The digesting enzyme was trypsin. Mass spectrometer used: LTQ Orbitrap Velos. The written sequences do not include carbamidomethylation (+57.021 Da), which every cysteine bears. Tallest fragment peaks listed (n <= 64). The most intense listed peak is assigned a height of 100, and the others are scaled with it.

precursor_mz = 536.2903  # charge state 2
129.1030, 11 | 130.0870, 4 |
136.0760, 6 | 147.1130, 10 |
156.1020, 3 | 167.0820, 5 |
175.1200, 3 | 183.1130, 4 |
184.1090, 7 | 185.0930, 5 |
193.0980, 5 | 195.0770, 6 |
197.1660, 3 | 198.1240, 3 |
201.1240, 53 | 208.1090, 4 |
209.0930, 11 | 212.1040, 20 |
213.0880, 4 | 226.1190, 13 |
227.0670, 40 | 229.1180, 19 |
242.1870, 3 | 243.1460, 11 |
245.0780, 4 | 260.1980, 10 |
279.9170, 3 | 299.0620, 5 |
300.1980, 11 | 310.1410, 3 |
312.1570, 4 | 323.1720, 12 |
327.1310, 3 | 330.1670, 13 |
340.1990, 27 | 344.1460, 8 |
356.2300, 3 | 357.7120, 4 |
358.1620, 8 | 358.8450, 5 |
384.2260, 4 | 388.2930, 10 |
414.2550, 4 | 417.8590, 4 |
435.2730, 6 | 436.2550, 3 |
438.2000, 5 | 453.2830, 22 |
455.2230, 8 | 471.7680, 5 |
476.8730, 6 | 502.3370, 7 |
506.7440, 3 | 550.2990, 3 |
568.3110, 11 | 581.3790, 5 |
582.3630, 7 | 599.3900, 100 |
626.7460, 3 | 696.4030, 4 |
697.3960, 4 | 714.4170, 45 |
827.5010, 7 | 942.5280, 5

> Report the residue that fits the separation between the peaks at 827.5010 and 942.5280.
Gap of 115.0270 observed, consistent with residue mass 115.0269 for aspartate (D).

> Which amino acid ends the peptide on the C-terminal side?
Lysine, K.

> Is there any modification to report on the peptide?
Yes, this peptide has acetylation on the N-terminus.

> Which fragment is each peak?
| m/z | ion |
|---|---|
| 129.1030 | y1-H2O |
| 130.0870 | y1-NH3 |
| 147.1130 | y1 |
| 184.1090 | int PN-CO |
| 185.0930 | int DP-CO |
| 201.1240 | int DI-CO |
| 212.1040 | int PN |
| 213.0880 | int DP |
| 227.0670 | b2-H2O |
| 229.1180 | int DI |
| 242.1870 | y2-H2O |
| 243.1460 | int NK |
| 245.0780 | b2 |
| 260.1980 | y2 |
| 300.1980 | y5^2 |
| 327.1310 | int DPN |
| 330.1670 | a3 |
| 340.1990 | int PNK |
| 344.1460 | int DID |
| 356.2300 | int NKL |
| 357.7120 | y6^2 |
| 358.1620 | b3 |
| 388.2930 | y3 |
| 414.2550 | y7^2 |
| 453.2830 | int PNKL |
| 455.2230 | int DPNK |
| 471.7680 | y8^2 |
| 502.3370 | y4 |
| 582.3630 | y5-NH3 |
| 599.3900 | y5 |
| 696.4030 | y6-H2O |
| 697.3960 | y6-NH3 |
| 714.4170 | y6 |
| 827.5010 | y7 |
| 942.5280 | y8 |

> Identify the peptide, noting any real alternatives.
#1 (+42.01)-SDIDPNKLK (99%)